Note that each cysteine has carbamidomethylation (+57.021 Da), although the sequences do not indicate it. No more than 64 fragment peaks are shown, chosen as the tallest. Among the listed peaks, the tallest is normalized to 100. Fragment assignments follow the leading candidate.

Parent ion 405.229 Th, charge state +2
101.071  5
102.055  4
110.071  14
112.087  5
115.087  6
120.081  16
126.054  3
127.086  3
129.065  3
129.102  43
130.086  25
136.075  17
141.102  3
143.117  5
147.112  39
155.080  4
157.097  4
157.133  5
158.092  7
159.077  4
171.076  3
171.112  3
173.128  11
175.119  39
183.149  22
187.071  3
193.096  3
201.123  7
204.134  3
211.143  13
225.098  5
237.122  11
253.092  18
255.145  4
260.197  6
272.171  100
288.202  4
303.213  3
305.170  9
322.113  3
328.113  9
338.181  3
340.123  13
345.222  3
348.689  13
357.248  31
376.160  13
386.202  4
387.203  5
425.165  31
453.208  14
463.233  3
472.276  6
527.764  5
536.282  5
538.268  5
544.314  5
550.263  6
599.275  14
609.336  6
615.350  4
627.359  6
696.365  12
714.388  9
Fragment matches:
147.112  y1
260.197  y2
357.248  y3
472.276  y4
609.336  y5
305.170  y5++
696.365  y6
348.689  y6++
201.123  b2
338.181  b3
453.208  b4
550.263  b5
129.102  y1-H2O
130.086  y1-NH3
173.128  a2
322.113  int. SHN(+0.98)-H2O
340.123  int. SHN(+0.98)
110.071  imm. H
Candidates, best first:
1) LSHN(+0.98)PLK - secure, 99%
Matched intensity: 37%
Backbone bonds with an ion: 6 of 6
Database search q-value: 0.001
Taxon: Homo sapiens
Observed mass: 808.443 Da

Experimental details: The sample comes from Homo sapiens. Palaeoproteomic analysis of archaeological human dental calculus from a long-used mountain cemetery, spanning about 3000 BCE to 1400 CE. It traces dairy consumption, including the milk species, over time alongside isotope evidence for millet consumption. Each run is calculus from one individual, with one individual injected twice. Experimental condition: material: dental calculus; extract: EDTA demineralization, FASP tryptic digest. Enzyme used for proteolysis: trypsin. Spectra were acquired on Q Exactive HF.